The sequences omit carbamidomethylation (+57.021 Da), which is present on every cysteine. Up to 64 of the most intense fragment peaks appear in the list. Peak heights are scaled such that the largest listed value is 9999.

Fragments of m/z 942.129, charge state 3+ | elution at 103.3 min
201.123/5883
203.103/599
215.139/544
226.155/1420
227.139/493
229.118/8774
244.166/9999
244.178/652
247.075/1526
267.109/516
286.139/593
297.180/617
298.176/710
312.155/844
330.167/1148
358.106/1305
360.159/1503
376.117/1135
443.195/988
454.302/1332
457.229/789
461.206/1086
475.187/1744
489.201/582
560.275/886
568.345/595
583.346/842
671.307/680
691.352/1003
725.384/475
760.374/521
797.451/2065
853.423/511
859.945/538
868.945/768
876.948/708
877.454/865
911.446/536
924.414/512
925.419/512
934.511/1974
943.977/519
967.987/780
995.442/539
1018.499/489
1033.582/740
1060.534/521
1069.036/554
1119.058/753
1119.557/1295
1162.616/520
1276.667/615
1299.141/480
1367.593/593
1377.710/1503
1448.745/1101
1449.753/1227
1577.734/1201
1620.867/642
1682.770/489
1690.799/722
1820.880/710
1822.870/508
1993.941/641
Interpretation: VEMDLTTTLDQEATNEVHGTANPIPK
Est. probability: 99%
Formula: C119H194N32O45S | Intensity explained: 71% | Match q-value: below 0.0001 | Measured neutral mass: 2823.365 Da
Peak labels:
244.17,y2
454.30,y4
568.35,y5
797.45,y8
934.51,y9
1033.58,y10
1162.62,y11
1276.67,y12
1377.71,y13
1448.75,y14
853.42,y16 2+
1820.88,y17
1119.06,y21 2+
229.12,b2
360.16,b3
475.19,b4
226.16,y2-H2O
227.14,y2-NH3
671.31,b6-H2O
201.12,a2
203.10,internal TT
215.14,internal LT
247.08,internal MD
312.16,internal DLT-H2O
330.17,internal DLT
358.11,internal EMD-H2O
376.12,internal EMD
461.21,internal MDLT
489.20,internal EMDL
1119.56,y21 2+ isotope
1449.75,y14 isotope

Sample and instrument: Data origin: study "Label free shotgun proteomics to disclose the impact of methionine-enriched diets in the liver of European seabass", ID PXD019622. The sample under study is from Dicentrarchus labrax. Experimental condition: material: liver; time: 85 days of feeding. Protease for the digest: trypsin. The measurements were made on Q Exactive.